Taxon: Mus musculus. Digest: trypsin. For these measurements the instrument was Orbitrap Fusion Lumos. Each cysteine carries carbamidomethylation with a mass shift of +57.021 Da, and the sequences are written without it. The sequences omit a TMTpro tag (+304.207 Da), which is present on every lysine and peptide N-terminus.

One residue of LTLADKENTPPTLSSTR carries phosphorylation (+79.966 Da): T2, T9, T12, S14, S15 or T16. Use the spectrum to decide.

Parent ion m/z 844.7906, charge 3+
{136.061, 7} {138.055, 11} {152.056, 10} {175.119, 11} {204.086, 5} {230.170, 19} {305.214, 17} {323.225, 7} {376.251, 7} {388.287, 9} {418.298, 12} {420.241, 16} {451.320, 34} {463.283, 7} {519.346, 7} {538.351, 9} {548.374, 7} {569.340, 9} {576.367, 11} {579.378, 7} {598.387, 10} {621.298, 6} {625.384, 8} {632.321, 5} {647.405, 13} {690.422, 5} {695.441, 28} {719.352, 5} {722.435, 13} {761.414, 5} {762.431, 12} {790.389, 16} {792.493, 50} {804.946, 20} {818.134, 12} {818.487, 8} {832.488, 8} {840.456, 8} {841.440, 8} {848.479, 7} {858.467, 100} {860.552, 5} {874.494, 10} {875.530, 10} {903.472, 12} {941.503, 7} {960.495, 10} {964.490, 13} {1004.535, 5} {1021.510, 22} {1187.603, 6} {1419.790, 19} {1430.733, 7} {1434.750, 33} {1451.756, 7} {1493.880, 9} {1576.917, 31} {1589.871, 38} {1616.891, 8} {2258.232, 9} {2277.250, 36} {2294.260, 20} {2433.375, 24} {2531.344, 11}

T9 carries the modification: LTLADKENT(+79.97)PPTLSSTR. Take y7 at 761.414 and y8 at 858.467: this evidence fits T9 and not T12. Supporting ion data: y7 at 761.414 and y8 at 858.467. Fit: T9, not S14. The ions y7 at 761.414 and y8 at 858.467 fit T9 and not S15.

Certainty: very strong
Peak annotations: 175.119 y1 | 305.214 intact tag | 418.298 b1 | 519.346 b2 | 690.422 b7++ | 761.414 y7 | 818.487 b5 | 840.456 y8-H2O | 841.440 y8-NH3 | 858.467 y8 | 941.503 y9-H3PO4 | 1493.880 b8 | 1576.917 b9-H3PO4 | 1616.891 y12-H3PO4